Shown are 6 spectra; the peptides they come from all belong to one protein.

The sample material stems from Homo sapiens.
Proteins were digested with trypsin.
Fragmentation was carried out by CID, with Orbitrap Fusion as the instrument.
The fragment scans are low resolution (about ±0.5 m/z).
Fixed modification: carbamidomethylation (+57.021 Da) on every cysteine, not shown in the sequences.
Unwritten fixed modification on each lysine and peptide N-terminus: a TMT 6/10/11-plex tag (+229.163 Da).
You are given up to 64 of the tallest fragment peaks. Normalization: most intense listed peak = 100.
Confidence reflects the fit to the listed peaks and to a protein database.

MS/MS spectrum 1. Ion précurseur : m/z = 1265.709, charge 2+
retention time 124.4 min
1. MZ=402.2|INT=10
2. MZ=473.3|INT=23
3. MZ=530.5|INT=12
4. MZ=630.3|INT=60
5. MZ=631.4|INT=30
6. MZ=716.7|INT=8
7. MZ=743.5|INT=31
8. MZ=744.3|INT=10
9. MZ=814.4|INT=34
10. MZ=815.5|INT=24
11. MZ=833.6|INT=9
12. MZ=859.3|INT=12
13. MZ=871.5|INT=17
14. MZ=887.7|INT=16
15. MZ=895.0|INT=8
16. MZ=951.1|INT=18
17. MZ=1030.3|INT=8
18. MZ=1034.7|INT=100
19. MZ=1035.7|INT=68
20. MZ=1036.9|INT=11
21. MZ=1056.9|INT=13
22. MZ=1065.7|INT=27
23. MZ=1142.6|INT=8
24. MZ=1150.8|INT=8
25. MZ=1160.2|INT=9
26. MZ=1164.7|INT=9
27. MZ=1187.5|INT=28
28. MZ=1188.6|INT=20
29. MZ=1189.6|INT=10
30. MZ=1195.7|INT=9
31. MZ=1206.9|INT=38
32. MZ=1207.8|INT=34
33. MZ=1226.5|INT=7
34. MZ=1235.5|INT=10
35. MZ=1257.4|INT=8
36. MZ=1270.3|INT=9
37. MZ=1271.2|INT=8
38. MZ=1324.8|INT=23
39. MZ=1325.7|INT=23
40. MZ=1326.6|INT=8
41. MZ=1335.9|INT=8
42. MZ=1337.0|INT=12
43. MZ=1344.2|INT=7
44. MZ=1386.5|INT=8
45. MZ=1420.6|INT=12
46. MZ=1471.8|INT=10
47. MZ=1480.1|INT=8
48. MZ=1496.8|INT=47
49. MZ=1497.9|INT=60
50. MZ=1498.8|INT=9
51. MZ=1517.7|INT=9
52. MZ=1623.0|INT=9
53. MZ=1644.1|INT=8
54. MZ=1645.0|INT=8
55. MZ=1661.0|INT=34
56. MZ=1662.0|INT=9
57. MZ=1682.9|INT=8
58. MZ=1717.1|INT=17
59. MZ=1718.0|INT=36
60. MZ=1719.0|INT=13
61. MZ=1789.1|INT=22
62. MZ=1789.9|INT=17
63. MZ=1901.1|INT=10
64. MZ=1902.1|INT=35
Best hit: GDLDIAGPNLEGDFKGPK, probability 99%
Explained peaks:
473.3,y2
530.5,y3
887.7,y4
1034.7,y5
1206.9,y7
1335.9,y8
1717.1,y12
859.3,y12^2+
895.0,y13^2+
1901.1,y14
951.1,y14^2+
402.2,b2
630.3,b4
743.5,b5
814.4,b6
871.5,b7
1195.7,b10
1324.8,b11
1496.8,b13
631.4,b4 isotope
744.3,b5 isotope
1035.7,y5 isotope
1207.8,y7 isotope
1325.7,b11 isotope

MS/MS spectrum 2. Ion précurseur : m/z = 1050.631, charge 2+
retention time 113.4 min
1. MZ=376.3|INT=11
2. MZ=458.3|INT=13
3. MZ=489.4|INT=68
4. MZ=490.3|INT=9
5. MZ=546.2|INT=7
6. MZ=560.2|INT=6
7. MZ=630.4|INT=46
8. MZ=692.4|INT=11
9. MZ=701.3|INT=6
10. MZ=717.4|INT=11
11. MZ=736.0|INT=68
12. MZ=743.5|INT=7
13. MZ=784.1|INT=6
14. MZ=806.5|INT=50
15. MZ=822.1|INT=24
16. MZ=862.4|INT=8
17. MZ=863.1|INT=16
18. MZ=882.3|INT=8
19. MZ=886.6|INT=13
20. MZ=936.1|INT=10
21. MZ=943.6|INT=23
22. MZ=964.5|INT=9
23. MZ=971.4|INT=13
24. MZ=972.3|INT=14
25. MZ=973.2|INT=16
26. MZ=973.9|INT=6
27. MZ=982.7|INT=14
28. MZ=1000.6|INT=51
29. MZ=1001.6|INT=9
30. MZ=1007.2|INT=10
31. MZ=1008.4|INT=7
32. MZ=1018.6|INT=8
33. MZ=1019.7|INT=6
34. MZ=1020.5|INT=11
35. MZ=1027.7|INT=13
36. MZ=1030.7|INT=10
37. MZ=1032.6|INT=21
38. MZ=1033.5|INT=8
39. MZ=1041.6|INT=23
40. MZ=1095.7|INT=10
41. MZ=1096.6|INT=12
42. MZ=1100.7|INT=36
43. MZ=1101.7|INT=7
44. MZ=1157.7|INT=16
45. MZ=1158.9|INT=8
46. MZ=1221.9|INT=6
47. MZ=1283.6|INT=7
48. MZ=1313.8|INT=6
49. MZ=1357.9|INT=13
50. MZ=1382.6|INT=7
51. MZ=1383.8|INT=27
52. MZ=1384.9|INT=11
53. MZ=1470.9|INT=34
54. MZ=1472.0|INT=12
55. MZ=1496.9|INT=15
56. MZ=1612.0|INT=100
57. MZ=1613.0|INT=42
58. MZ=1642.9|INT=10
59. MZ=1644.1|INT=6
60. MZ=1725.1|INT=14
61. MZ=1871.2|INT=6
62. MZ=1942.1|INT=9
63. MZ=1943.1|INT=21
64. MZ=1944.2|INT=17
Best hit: VEGDLKGPEIDIK, probability 99%
Explained peaks:
376.3,y1
489.4,y2
717.4,y4
943.6,y6
1000.6,y7
1357.9,y8
1470.9,y9
736.0,y9^2+
1642.9,y11
822.1,y11^2+
886.6,y12^2+
458.3,b2
630.4,b4
743.5,b5
1100.7,b6
1157.7,b7
1383.8,b9
1496.9,b10
1612.0,b11
806.5,b11^2+
1725.1,b12
863.1,b12^2+
982.7,y7-H2O
1041.6,p-H2O^2+
490.3,y2 isotope
1001.6,y7 isotope
1101.7,b6 isotope
1384.9,b9 isotope
1472.0,y9 isotope
1613.0,b11 isotope
1644.1,y11 isotope

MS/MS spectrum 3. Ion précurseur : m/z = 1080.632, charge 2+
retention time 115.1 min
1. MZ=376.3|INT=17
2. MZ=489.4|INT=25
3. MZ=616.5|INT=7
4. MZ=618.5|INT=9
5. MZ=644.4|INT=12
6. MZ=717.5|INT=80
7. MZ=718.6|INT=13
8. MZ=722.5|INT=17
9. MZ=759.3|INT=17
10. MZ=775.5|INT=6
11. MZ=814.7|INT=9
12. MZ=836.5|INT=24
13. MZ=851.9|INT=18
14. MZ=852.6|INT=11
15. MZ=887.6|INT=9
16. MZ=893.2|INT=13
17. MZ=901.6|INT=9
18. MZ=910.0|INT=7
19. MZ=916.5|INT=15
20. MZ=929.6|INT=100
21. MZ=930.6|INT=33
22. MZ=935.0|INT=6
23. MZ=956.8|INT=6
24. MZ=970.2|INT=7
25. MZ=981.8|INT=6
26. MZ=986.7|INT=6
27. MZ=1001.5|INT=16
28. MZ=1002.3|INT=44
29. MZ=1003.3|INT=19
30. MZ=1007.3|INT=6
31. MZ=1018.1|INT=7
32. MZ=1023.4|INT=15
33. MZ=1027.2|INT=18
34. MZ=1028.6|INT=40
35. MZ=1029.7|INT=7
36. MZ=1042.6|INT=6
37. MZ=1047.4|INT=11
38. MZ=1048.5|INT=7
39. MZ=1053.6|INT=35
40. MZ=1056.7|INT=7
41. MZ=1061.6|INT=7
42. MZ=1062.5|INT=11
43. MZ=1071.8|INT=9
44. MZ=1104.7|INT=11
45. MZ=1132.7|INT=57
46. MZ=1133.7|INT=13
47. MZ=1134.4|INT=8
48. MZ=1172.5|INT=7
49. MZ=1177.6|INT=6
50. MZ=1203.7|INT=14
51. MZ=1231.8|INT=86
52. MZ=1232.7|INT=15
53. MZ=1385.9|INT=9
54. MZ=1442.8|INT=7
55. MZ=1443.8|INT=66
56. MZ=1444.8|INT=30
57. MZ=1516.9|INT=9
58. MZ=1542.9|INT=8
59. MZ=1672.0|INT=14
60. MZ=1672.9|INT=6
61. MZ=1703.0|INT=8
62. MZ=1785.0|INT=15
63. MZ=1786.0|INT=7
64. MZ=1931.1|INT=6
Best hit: VEGEMKVPDVEIK, probability 99%
Explained peaks:
376.3,y1
489.4,y2
618.5,y3
717.5,y4
929.6,y6
1028.6,y7
1385.9,y8
1516.9,y9
759.3,y9^2+
1703.0,y11
851.9,y11^2+
916.5,y12^2+
644.4,b4
775.5,b5
1132.7,b6
1231.8,b7
1443.8,b9
722.5,b9^2+
1542.9,b10
1672.0,b11
836.5,b11^2+
1785.0,b12
893.2,b12^2+
814.7,y10-H2O^2+
1104.7,a6
1071.8,p-H2O^2+
718.6,y4 isotope
930.6,y6 isotope
1029.7,y7 isotope
1133.7,b6 isotope
1232.7,b7 isotope
1444.8,b9 isotope
1672.9,b11 isotope
1786.0,b12 isotope

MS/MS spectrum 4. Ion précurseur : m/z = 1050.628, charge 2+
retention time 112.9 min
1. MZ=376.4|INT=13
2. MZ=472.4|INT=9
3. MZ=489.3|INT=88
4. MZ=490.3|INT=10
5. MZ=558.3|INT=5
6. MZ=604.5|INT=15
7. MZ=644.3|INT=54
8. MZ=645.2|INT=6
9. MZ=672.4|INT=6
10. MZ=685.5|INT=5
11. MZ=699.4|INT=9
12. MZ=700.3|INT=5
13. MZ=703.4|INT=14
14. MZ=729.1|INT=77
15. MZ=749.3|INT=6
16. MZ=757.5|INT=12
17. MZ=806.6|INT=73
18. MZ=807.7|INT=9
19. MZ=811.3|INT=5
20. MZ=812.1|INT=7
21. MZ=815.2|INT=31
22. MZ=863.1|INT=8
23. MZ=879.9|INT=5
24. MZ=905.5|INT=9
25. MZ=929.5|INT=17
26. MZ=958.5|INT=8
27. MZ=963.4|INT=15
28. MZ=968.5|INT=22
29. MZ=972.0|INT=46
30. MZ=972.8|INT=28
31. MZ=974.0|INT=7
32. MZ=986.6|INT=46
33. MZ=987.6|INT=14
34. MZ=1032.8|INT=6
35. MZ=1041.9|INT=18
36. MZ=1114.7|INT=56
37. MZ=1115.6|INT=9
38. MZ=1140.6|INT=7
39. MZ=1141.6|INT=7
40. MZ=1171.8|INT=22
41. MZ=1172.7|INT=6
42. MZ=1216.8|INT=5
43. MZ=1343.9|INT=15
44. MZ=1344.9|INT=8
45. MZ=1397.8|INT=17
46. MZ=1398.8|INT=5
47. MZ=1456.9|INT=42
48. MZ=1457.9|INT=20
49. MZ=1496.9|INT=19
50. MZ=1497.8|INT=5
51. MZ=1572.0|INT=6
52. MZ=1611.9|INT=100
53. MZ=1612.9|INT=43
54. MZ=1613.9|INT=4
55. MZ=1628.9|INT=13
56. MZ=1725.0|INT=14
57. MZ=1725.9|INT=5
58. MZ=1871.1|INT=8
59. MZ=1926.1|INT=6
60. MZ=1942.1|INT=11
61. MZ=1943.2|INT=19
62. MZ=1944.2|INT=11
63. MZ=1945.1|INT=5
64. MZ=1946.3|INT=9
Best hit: LEGDLKGPEVDIK, probability 99%
Explained peaks:
376.4,y1
489.3,y2
604.5,y3
703.4,y4
929.5,y6
986.6,y7
1343.9,y8
672.4,y8^2+
1456.9,y9
729.1,y9^2+
1572.0,y10
1628.9,y11
815.2,y11^2+
644.3,b4
757.5,b5
1114.7,b6
1171.8,b7
1397.8,b9
699.4,b9^2+
1496.9,b10
1611.9,b11
806.6,b11^2+
1725.0,b12
863.1,b12^2+
685.5,y4-H2O
968.5,y7-H2O
472.4,b2 or y2-NH3
1041.9,p-H2O^2+
490.3,y2 isotope
645.2,b4 isotope
987.6,y7 isotope
1115.6,b6 isotope
1172.7,b7 isotope
1344.9,y8 isotope
1398.8,b9 isotope
1457.9,y9 isotope
1497.8,b10 isotope
1612.9,b11 isotope
1725.9,b12 isotope

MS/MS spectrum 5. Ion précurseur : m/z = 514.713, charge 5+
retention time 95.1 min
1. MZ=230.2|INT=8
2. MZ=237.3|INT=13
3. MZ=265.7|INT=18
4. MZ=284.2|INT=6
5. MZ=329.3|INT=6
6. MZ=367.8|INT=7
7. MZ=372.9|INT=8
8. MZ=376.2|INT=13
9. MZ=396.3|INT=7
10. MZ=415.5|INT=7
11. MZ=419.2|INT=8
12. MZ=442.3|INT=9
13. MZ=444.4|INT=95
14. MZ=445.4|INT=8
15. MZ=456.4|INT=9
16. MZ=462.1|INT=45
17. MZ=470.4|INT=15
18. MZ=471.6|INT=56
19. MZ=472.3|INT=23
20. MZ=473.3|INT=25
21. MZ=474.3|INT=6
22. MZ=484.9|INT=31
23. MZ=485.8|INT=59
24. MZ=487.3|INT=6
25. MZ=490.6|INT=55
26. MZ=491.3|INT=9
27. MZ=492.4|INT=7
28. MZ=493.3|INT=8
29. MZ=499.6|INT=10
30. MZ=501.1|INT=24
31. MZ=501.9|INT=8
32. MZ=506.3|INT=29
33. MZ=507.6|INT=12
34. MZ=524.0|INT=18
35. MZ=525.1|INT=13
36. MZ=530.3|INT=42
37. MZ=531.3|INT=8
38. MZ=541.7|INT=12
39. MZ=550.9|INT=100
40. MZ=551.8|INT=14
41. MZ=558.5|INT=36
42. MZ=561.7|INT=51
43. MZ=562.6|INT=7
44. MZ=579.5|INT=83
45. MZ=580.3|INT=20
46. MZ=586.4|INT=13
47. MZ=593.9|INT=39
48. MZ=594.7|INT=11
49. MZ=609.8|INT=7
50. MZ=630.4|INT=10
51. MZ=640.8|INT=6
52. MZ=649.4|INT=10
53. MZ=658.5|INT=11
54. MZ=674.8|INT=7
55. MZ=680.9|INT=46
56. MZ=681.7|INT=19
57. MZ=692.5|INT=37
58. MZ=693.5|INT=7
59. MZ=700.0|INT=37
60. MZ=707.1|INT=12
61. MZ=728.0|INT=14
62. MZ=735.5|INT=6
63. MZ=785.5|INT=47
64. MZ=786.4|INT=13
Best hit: VEGDLKGPEADIKGPK, probability 99%
Explained peaks:
376.2,y1
473.3,y2
237.3,y2^2+
530.3,y3
444.4,y4^2+
501.1,y5^2+
558.5,y6^2+
593.9,y7^2+
658.5,y8^2+
707.1,y9^2+
471.6,y9^3+
735.5,y10^2+
490.6,y10^3+
329.3,b1
630.4,b4
550.9,b6^2+
579.5,b7^2+
692.5,b9^2+
728.0,b10^2+
785.5,b11^2+
680.9,b13^3+
700.0,b14^3+
487.3,a3
474.3,y2 isotope
531.3,y3 isotope

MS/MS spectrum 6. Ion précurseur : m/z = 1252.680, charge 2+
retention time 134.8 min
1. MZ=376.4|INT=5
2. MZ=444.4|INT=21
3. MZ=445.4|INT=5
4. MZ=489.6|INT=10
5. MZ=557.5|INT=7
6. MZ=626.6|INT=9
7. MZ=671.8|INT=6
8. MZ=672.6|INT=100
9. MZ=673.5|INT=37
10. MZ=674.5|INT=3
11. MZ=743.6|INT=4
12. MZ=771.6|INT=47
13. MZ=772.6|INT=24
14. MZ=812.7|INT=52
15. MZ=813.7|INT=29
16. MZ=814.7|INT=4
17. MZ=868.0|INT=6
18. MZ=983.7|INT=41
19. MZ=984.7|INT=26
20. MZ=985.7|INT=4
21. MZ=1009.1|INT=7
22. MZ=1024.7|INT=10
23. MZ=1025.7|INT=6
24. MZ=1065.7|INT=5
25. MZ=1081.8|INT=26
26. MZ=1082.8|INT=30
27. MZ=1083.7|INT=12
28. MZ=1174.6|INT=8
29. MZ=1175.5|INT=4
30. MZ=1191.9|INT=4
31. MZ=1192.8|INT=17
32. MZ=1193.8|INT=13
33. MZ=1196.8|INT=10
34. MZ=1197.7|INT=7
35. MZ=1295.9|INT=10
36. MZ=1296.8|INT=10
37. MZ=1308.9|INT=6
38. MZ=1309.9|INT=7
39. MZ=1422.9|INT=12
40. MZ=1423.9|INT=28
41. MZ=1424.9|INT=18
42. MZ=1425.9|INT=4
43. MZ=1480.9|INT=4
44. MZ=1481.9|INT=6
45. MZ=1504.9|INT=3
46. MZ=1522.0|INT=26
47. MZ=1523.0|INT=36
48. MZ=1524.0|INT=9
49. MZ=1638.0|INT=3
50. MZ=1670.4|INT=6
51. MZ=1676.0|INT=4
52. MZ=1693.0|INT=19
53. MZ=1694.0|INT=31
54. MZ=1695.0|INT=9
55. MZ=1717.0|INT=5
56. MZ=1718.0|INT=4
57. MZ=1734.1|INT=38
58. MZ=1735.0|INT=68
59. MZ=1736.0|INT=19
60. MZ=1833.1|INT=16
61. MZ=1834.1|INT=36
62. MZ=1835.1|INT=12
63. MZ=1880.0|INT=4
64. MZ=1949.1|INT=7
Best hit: VDIDVPDVNVQGPDWHLK, probability 99%
Explained peaks:
376.4,y1
489.6,y2
626.6,y3
812.7,y4
1024.7,y6
1081.8,y7
1308.9,y9
1422.9,y10
1522.0,y11
1734.1,y13
1833.1,y14
444.4,b2
557.5,b3
672.6,b4
771.6,b5
983.7,b7
1082.8,b8
1196.8,b9
1295.9,b10
1423.9,b11
1480.9,b12
1693.0,b14
1191.9,y8-H2O
1192.8,y8-NH3
1504.9,y11-NH3
1717.0,y13-NH3
1676.0,b14-NH3
743.6,a5
445.4,b2 isotope
673.5,b4 isotope
772.6,b5 isotope
813.7,y4 isotope
984.7,b7 isotope
1025.7,y6 isotope
1083.7,b8 isotope
1193.8,y8-NH3 isotope
1197.7,b9 isotope
1296.8,b10 isotope
1424.9,b11 isotope
1718.0,y13-NH3 isotope

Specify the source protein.
Neuroblast differentiation-associated protein AHNAK (AHNAK, Q09666).